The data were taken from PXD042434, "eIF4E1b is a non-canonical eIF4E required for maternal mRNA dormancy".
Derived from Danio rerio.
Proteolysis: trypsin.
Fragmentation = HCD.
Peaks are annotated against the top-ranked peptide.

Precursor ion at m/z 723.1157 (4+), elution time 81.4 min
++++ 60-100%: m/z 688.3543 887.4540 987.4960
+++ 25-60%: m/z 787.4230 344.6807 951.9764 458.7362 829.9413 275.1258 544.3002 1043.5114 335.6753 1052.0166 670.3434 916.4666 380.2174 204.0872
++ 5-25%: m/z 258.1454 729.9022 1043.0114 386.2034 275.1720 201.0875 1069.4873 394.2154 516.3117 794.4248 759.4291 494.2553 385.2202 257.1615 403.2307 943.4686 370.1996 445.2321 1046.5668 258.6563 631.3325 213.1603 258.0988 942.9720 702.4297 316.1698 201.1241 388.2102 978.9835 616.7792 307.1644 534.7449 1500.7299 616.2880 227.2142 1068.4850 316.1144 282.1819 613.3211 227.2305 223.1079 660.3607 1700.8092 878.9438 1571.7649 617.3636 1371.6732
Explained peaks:
- y2, 275.1720
- y3, 403.2307
- y4, 516.3117
- y5, 617.3636
- y12^2, 729.9022
- y13^2, 794.4248
- y14^2, 829.9413
- y15^2, 887.4540
- y16^2, 951.9764
- y18^2, 1052.0166
- b2, 275.1258
- b3, 388.2102
- b4, 445.2321
- b5, 544.3002
- b6, 631.3325
- b6^2, 316.1698
- b7, 688.3543
- b7^2, 344.6807
- b8, 787.4230
- b8^2, 394.2154
- b9, 916.4666
- b9^2, 458.7362
- b10, 987.4960
- b10^2, 494.2553
- b12^2, 616.2880
- y2-H2O, 257.1615
- y2-NH3, 258.1454
- y3-H2O, 385.2202
- y3-NH3, 386.2034
- y15-NH3^2, 878.9438
- y16-H2O^2, 942.9720
- y16-NH3^2, 943.4686
- y17-NH3^2, 978.9835
- y18-H2O^2, 1043.0114
- y18-NH3^2, 1043.5114
- b3-H2O, 370.1996
- b6-H2O, 613.3211
- b6-H2O^2, 307.1644
- b7-H2O, 670.3434
- b7-H2O^2, 335.6753
- a7, 660.3607
- a8, 759.4291
- int(EA), 201.0875
- int(SL), 201.1241
- int(AED), 316.1144
First choice: HHLGVSGVEAEDAESLREELNTLQQK (confidence 99%)
Monoisotopic mass: 2888.4264 Da
Explained intensity: 83%
Backbone bonds with an ion: 17 of 25
Source protein: Zgc:136962 (mycbp, Q24JV0)